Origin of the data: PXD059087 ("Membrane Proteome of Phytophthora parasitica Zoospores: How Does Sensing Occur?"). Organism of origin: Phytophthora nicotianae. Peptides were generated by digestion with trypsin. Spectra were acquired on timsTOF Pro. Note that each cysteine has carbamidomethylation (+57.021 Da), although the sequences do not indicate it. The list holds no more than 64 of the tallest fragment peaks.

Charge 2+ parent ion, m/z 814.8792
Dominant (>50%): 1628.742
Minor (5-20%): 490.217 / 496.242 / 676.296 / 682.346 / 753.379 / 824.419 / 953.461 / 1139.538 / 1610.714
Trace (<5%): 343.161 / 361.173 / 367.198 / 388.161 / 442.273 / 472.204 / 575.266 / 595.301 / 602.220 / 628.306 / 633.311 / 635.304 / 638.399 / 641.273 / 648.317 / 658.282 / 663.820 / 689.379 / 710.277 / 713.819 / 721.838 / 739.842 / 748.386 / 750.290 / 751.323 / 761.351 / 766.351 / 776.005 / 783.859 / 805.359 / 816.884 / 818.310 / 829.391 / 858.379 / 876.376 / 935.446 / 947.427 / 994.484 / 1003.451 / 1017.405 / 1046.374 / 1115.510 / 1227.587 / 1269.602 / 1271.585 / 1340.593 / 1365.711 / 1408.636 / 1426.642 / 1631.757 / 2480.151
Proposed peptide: TTSAEWQ[Deamidated]AASVEYGK
Conf.: 0.99
Other contenders: -
PTMs: deamidation on Q7 | Precursor error: +4.5 ppm | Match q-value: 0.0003 | Protein's organism: Phytophthora nicotianae
Annotation: y_3 at 367.20 | y_4 at 496.24 | y_6 at 682.35 | y_7 at 753.38 | y_8 at 824.42 | y_9 at 953.46 | y_10 at 1139.54 | y_13 at 1426.64 | b_4 at 361.17 | b_5 at 490.22 | b_6 at 676.30 | b_8 at 876.38 | y_9-H2O at 935.45 | y_13-H2O at 1408.64 | b_4-H2O at 343.16 | b_5-H2O at 472.20 | b_6-H2O at 658.28 | b_11-H2O at 1115.51 | precursor at 1628.74